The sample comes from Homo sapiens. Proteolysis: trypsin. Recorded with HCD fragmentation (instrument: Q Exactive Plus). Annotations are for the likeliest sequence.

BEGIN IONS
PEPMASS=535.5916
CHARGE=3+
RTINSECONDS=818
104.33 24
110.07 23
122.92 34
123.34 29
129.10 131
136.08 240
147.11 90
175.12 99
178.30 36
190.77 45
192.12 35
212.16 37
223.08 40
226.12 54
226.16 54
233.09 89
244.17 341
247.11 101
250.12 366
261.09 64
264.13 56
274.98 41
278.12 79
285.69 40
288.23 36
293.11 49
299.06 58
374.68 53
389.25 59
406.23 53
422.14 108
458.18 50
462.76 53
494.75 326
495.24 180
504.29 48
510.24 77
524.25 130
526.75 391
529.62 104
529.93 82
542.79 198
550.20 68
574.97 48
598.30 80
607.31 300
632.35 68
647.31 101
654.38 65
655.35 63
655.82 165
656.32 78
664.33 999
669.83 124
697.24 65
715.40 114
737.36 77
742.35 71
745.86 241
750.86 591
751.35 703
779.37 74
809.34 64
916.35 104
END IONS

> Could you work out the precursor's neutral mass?
1603.753 Da. Working: subtract the proton mass 1.00728 from the m/z, then multiply by 3.

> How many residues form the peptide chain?
12 amino acid residues.

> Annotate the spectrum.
{"y(1) +R": 175.12, "y(3) +TI": 389.25, "y(5) +HE": 655.35, "y(6)++ +R": 406.23, "y(8)++ +C[Carbamidomethyl]I": 542.79, "y(9)++ +E": 607.31, "y(10)++ +N": 664.33, "y(11)++ +Y": 745.86, "b(2) +NY": 278.12, "y(9)-H2O++": 598.30, "y(10)-NH3++": 655.82, "y(11)-NH3++": 737.36, "b(2)-NH3": 261.09, "a(2)": 250.12, "imm H": 110.07, "imm Y": 136.08}

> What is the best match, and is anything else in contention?
NYNEC[Carbamidomethyl]IRHETIR
Assignment confidence: very strong